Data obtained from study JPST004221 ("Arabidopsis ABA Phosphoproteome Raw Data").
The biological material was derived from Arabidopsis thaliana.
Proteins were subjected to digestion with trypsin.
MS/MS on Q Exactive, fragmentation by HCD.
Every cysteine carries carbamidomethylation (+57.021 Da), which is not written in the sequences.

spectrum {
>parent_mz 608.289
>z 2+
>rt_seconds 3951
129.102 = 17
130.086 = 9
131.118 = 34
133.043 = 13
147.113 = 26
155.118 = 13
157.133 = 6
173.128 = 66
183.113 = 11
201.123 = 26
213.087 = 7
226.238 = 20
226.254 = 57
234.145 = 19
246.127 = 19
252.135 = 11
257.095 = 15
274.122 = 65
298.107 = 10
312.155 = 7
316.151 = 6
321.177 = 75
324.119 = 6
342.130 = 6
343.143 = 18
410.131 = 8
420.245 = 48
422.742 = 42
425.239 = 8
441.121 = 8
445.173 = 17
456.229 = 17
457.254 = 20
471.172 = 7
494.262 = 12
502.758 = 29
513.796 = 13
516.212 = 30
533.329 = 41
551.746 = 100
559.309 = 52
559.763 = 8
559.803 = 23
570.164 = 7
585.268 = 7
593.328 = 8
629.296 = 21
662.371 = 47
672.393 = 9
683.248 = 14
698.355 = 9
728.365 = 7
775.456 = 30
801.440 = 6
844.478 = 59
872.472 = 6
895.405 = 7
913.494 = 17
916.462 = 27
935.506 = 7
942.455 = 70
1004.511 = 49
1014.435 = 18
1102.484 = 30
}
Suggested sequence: ICS(ph)LEIVSSK
Est. probability: 0.99
Mods: phosphorylation on S3; Backbone bonds with an ion: 9 of 9; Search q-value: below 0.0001; Order not fixed by the main ion series: none
Fragment assignments: 147.113 -> y1; 234.145 -> y2; 321.177 -> y3; 420.245 -> y4; 533.329 -> y5; 662.371 -> y6; 775.456 -> y7; 942.455 -> y8; 1102.484 -> y9; 551.746 -> y9²⁺; 274.122 -> b2; 441.121 -> b3; 683.248 -> b5; 895.405 -> b7; 129.102 -> y1-H2O; 130.086 -> y1-NH3; 844.478 -> y8-H3PO4; 422.742 -> y8-H3PO4²⁺; 1004.511 -> y9-H3PO4; 502.758 -> y9-H3PO4²⁺; 343.143 -> b3-H3PO4; 456.229 -> b4-H3PO4; 585.268 -> b5-H3PO4; 698.355 -> b6-H3PO4; 246.127 -> a2; 410.131 -> S(ph)LE internal; 570.164 -> CS(ph)LE internal; 133.043 -> immonium C(cam)